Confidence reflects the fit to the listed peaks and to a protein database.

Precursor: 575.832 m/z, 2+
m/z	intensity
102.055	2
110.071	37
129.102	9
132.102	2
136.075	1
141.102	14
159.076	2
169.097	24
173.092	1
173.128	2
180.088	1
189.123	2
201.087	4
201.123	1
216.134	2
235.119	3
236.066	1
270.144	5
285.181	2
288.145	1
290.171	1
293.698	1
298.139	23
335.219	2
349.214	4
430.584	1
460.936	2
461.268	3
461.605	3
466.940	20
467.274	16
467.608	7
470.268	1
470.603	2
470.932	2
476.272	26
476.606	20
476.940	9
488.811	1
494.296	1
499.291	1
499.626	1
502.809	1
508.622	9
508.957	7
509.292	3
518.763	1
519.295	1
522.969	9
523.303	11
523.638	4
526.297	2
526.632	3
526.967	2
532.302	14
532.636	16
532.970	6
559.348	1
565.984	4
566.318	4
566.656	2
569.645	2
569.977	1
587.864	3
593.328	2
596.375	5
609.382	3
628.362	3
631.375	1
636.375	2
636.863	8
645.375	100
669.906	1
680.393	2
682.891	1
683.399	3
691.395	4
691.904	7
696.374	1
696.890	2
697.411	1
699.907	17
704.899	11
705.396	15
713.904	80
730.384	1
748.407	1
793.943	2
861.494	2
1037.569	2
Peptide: ISKGHPLGATGL
Probability: 90%
Mods: none | Formula: C51H87N15O15 | From protein: Sterol carrier protein 2 (SCP2, P22307) | Location: 351-362 | Species: Homo sapiens | Precursor neutral mass: 1149.649 Da | Order not shown by the fragments: K3-H5, P6-A9
Interpreted peaks:
  132.102 y1
  189.123 y2
  290.171 y3
  628.362 y7
  1037.569 y11
  519.295 y11 2+
  201.123 b2
  523.303 b5
  861.494 b9
  173.128 a2
  110.071 H immonium

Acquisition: The sample analysed here came from Homo sapiens. Conditions of this sample: material: prefrontal cortex, sarkosyl-insoluble filament extract; clinical group: FTLD-TDP type C; extract: sarkosyl-insoluble, chymotrypsin digest; fraction: 4. The peptides result from digestion with chymotrypsin. MS instrument: Q Exactive Plus | fragmentation: HCD.